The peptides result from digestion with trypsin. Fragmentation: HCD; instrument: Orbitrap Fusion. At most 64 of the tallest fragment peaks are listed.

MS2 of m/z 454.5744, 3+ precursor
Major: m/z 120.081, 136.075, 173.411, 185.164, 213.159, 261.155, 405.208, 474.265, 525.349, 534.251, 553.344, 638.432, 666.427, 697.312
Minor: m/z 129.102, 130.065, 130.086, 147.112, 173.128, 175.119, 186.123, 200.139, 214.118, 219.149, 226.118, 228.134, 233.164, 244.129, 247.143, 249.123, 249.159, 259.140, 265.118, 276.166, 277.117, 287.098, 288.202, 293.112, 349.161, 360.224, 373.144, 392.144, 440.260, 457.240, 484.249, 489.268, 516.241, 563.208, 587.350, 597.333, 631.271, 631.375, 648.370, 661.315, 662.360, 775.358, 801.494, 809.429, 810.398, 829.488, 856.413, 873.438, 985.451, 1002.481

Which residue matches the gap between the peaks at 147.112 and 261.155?
A residue mass of 114.043, that of asparagine (N), matches the observed gap of 114.043.

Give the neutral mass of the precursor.
1360.701 Da, found by subtracting 1.00728 from the m/z and multiplying the difference by 3.

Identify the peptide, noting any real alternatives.
* IVFEDGNINVNK 99%

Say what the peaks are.
| m/z | ion |
|---|---|
| 474.265 | y4 |
| 120.081 | immonium F |
| 185.164 | a2 |
| 261.155 | y2 |
| 213.159 | b2 |
| 360.224 | b3 |
| 129.102 | y1-H2O |
| 873.438 | y8 |
| 587.350 | y5 |
| 147.112 | y1 |
| 775.358 | b7 |
| 457.240 | y4-NH3 |
| 489.268 | b4 |
| 244.129 | y2-NH3 |
| 1002.481 | b9 |
| 856.413 | y8-NH3 |
| 392.144 | int. FED |
| 287.098 | int. DGN |
| 985.451 | b9-NH3 |
| 130.086 | y1-NH3 |
| 661.315 | b6 |